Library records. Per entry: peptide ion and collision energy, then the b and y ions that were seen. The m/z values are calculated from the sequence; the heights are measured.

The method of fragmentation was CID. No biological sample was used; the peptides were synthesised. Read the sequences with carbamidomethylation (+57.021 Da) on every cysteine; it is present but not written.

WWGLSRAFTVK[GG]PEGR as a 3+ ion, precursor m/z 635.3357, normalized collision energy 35
232.140[200] y2
350.690[400] y5 2+
373.166[700] b2
400.225[200] y6 2+
430.187[100] b3
450.749[200] y7 2+
458.236[2100] y4
502.759[200] b8 2+
524.283[100] y8 2+
543.271[300] b4
553.283[200] b9 2+
559.801[100] y9 2+
602.817[300] b10 2+
681.368[700] y11 2+
700.374[700] y5
723.886[800] b11 2+
737.910[300] y12 2+
766.421[10000] y13 2+
772.412[300] b12 2+
799.442[300] y6
836.933[300] b13 2+
859.460[600] y14 2+
865.444[100] b14 2+
900.490[300] y7
1004.510[200] b8
1105.558[100] b9
1204.626[200] b10

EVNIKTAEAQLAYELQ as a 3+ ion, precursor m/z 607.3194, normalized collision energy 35
229.118[100] b2
260.160[900] y2
292.674[200] b5 2+
343.161[100] b3
389.203[500] y3
443.237[400] b8 2+
456.245[400] b4
478.756[400] b9 2+
542.785[2400] b10 2+
552.266[2300] y4
584.340[900] b5
599.327[2300] b11 2+
623.304[2200] y5
634.846[1200] b12 2+
682.856[400] y12 2+
685.388[200] b6
716.378[2100] b13 2+
736.388[1300] y6
739.398[300] y13 2+
756.425[300] b7
780.899[6201] b14 2+
796.420[1000] y14 2+
837.441[10000] b15 2+
845.954[200] y15 2+
864.446[300] y7
885.468[300] b8
956.505[300] b9
1084.563[300] b10
1268.684[100] b12

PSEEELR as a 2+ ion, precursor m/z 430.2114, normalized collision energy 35
175.119[2100] y1
185.092[2900] b2
273.648[500] y4 2+
288.203[8501] y2
314.135[1400] b3
338.169[900] y5 2+
381.685[800] y6 2+
417.246[3401] y3
443.177[1000] b4
546.288[4900] y4
572.220[3701] b5
675.331[9199] y5
685.304[500] b6
762.363[10000] y6

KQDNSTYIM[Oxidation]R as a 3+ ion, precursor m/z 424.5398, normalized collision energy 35
218.123[1200] y3 2+
287.135[400] b5 2+
299.655[4399] y4 2+
322.154[1600] y2
337.659[3601] b6 2+
350.178[1600] y5 2+
372.188[400] b3
393.694[800] y6 2+
435.238[8398] y3
475.733[1200] b8 2+
573.263[1200] b5
598.302[10000] y4
674.310[2400] b6
699.349[400] y5
837.374[400] b7

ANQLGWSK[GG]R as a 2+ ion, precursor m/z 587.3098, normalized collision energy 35
175.119[200] y1
186.087[400] b2
314.146[2200] b3
345.688[1700] y4 2+
417.257[6099] y2
427.230[2400] b4
484.251[400] b5
494.770[1801] y7 2+
500.254[200] b8 2+
504.289[4900] y3
551.791[1000] y8 2+
670.331[700] b6
690.368[2600] y4
747.390[10000] y5
757.363[200] b7
860.474[3000] y6
988.532[400] y7
999.501[700] b8

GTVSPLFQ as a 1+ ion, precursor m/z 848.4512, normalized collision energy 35
294.145[1100] y2
407.229[200] y3
442.230[100] b5
504.282[10000] y4
555.314[1500] b6
591.314[3501] y5
690.382[500] y6
702.382[7300] b7

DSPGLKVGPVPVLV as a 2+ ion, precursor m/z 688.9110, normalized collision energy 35
231.170[400] y2
427.292[3201] y4
470.225[800] b5
510.844[100] y10 2+
524.295[300] b11 2+
573.830[2100] b12 2+
587.882[10000] y12 2+
598.320[200] b6
623.413[600] y6
630.372[5200] b13 2+
631.398[2800] y13 2+
680.434[700] y7
697.388[400] b7
754.409[400] b8
779.503[900] y8
907.598[1300] y9
950.531[4800] b10
1146.652[1500] b12

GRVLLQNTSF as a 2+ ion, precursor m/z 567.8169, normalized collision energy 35
166.086[700] y1
214.130[400] b2
253.118[3301] y2
313.198[400] b3
354.166[800] y3
391.238[200] b7 2+
426.282[3401] b4
441.761[1801] b8 2+
468.209[2700] y4
485.277[10000] b9 2+
539.366[5698] b5
596.267[3301] y5
667.425[5698] b6
709.352[2500] y6
781.468[2200] b7
822.436[400] y7
882.516[6299] b8
921.504[500] y8
969.548[3701] b9

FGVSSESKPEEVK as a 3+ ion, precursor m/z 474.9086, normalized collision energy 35
147.113[100] y1
205.097[1300] b2
246.181[1100] y2
301.163[200] y5 2+
304.166[700] b3
365.211[200] y6 2+
375.224[200] y3
391.198[300] b4
408.727[1700] y7 2+
460.230[200] b9 2+
504.266[100] y4
516.764[1400] y9 2+
560.280[10000] y10 2+
589.272[1500] b11 2+
601.319[1400] y5
607.272[600] b6
609.814[6099] y11 2+
638.325[7202] y12 2+
638.806[4500] b12 2+
816.446[200] y7